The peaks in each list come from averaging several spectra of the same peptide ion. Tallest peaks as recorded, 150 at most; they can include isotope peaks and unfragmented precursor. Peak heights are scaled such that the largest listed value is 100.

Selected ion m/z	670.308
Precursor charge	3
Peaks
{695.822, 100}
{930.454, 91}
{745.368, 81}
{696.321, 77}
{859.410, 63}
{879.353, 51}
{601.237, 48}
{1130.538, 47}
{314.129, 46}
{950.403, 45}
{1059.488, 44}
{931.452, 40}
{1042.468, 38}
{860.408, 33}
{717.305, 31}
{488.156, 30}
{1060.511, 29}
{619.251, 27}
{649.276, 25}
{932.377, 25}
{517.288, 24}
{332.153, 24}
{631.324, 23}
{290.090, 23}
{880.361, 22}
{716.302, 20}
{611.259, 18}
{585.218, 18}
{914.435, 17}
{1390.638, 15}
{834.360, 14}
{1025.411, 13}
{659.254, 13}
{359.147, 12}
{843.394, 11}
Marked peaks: y4+ (517.288), y5+ (631.324), y6+ (745.368), y7+ (859.410), y8+ (930.454), y9+ (1059.488), y10+ (1130.538), y12+ (1390.638), y12++ (695.822), b3+ (290.090), b6+ (619.251), b7+ (716.302), b8+ (879.353), b9+ (950.403), y9-NH3+ (1042.468), b6-H2O+ (601.237), b9-H2O+ (932.377), internal SEP (314.129), internal PYA (332.153), y12++ 13C (696.321), y7+ 13C (860.408), b8+ 13C (880.361), y8+ 13C (931.452)
Possible peptides:
- SSDLSEPYAEANNNEIQK [99%]
Mods: none | Elemental formula: C83H129N23O35 | Monoisotopic mass: 2007.9021 Da | Bond coverage: 10 of 17 | Order not fixed by the main ion series: S1-D3, L4-E6, E15-K18

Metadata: organism=Zea mays. MS2 fragmentation method: CID.